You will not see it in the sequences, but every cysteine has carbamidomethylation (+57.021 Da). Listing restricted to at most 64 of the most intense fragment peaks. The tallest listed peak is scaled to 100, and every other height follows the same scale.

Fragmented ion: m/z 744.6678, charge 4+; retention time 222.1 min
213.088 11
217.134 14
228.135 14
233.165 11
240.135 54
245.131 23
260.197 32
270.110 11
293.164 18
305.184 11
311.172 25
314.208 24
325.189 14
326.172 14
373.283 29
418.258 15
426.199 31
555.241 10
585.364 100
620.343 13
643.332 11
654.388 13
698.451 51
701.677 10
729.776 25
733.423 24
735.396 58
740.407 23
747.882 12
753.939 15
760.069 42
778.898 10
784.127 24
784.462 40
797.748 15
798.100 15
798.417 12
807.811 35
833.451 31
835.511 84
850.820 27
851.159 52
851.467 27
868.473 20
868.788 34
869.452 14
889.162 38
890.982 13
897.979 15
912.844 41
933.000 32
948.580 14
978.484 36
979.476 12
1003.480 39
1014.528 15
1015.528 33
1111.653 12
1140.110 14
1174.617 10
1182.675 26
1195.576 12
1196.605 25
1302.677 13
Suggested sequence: [Gln->pyro-Glu]-QKADEAYLIGRGLAPVQAYLHIPDIIK 0.99
Molecular formula: C138H219N35O38 | Monoisotopic mass: 2974.6280 Da | Precursor error: +4.7 ppm | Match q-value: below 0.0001 | Residues the ladder does not order: Q1-K2, G10-G12, L13-A14, P15-V16, P23-D24, I26-K27
Peak annotations:
internal PD	213.088
internal VQ	228.135
b2	240.135
y2	260.197
b3-H2O	293.164
b3	311.172
internal PVQ	325.189
internal IPD	326.172
y3	373.283
y7++	418.258
b4	426.199
b5	555.241
y5	585.364
b12++	643.332
y18+++	654.388
y6	698.451
y20+++	729.776
b14++	735.396
prec-NH3++++	740.407
y13++	753.939
b21+++	760.069
y21+++	784.127
y21+++ iso1	784.462
y22+++	807.811
b16++	833.451
y7	835.511
y23+++	850.820
y23+++ iso1	851.159
b24+++	868.473
y24+++	889.162
y25+++	912.844
b18++	933.000
y8	948.580
b19++	1014.528
b9	1015.528
y9	1111.653
y10	1182.675

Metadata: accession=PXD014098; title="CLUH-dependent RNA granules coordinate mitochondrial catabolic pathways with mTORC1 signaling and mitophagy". Species of origin: Mus musculus. Protein cleavage by trypsin. The instrument in this experiment was Q Exactive; ions were fragmented by HCD.